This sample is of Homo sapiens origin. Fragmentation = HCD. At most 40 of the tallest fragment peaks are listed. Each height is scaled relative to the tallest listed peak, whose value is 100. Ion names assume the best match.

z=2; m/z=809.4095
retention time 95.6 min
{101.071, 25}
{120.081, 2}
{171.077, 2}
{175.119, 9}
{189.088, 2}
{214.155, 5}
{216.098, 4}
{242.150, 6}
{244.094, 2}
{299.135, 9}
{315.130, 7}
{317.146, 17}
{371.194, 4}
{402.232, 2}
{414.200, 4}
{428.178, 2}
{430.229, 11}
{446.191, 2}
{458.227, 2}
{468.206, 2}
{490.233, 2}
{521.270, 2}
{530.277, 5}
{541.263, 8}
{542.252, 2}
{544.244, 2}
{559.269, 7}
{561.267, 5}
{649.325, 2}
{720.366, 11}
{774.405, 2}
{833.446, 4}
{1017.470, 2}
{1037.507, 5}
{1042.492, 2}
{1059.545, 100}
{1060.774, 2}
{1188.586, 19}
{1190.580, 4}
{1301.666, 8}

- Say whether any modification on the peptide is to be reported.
  No, none to report.

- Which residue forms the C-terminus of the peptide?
  R, that is, arginine.

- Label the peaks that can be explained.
  175.12 y1 +R, 521.27 y5, 649.33 y6 +Q, 720.37 y7 +A, 833.45 y8 +I, 1059.55 y10 +PE, 530.28 y10^2+, 1188.59 y11 +E, 1301.67 y12 +L, 189.09 b2 +TS, 317.15 b3 +Q, 430.23 b4 +L, 559.27 b5 +E, 171.08 b2-H2O, 299.14 b3-H2O, 541.26 b5-H2O, 542.25 b5-NH3, 402.23 a4, 214.16 internal QL-CO, 216.10 internal SQ, 242.15 internal QL, 371.19 internal QLE, 458.23 internal SQLE, 101.07 imm. Q

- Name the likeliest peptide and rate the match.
  - TSQLEPEIAQATSSR	firm, 99%

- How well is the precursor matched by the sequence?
  Since the calculated m/z is 809.4076, the error works out to +2.4 ppm.

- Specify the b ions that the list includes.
  b2, b3, b4 and b5.

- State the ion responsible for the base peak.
  Peak m/z 1059.545 -> y10: the last 10 residues (PEIAQATSSR), charge 1+.

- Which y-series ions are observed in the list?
  y1, y5, y6, y7, y8, y10, y11 and y12.